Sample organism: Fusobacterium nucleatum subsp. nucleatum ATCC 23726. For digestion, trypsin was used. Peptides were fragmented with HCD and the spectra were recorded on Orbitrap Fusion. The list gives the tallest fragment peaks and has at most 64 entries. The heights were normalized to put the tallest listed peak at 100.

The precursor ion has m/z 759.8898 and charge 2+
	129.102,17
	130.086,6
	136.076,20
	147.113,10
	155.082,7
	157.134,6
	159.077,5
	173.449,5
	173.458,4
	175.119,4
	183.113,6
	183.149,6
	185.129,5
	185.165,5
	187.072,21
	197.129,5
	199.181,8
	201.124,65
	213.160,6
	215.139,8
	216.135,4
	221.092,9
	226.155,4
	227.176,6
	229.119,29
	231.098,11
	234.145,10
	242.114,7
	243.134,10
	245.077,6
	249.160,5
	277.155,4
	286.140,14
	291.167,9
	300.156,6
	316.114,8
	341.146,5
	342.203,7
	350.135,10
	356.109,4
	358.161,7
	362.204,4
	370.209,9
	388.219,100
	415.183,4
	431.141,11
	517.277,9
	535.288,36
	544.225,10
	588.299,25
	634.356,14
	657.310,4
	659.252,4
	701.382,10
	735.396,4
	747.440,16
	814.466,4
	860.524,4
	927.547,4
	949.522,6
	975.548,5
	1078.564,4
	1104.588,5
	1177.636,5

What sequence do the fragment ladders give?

At charge 2+, a precursor m/z of 759.8898 gives a neutral mass of 1517.765 Da.

y ions in order from the C-terminus, measured from water plus a proton (19.018):
y1 147.113: +128.095 = K
y2 234.145: +87.032 = S
y3 291.167: +57.022 = G
y4 388.219: +97.052 = P
y5 535.288: +147.069 = F
y6 634.356: +99.068 = V
y7 747.440: +113.084 = L/I
y8 860.524: +113.084 = L/I
y9 975.548: +115.024 = D
y10 1104.588: +129.040 = E
The whole peptide (MH+) lies 414.18 above the last y ion, matching an unassigned stretch

b ions: N-terminus first, starting mass one proton (1.007):
b2 229.119: +228.112 = a gap that could be D + L/I, or E + V, or M + P
b3 286.140: +57.021 = G
b4 415.183: +129.043 = E
b5 544.225: +129.042 = E
b6 659.252: +115.027 = D

Result: <228.112>GEEDLLVFPGSK, incomplete where a mass is shown. Any L could be I.

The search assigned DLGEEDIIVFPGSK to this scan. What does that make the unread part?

The gap of 228.112 is DL, calculated 228.111.
Total: 1517.761 Da calculated, 1517.765 Da from the precursor.

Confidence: 99%
Annotation: 147.113 y1, 234.145 y2, 291.167 y3, 388.219 y4, 535.288 y5, 634.356 y6, 747.440 y7, 860.524 y8, 975.548 y9, 1104.588 y10, 229.119 b2, 286.140 b3, 415.183 b4, 544.225 b5, 659.252 b6, 129.102 y1-H2O, 130.086 y1-NH3, 216.135 y2-H2O, 370.209 y4-H2O, 517.277 y5-H2O, 201.124 a2, 155.082 internal-PG, 159.077 internal-GE-CO, 185.165 internal-IV-CO, 187.072 internal-GE, 199.181 internal-II-CO, 213.160 internal-IV, 227.176 internal-II, 242.114 internal-PGS, 245.077 internal-ED, 300.156 internal-LGE, 316.114 internal-GEE, 342.203 internal-DII, 358.161 internal-EDI, 431.141 internal-GEED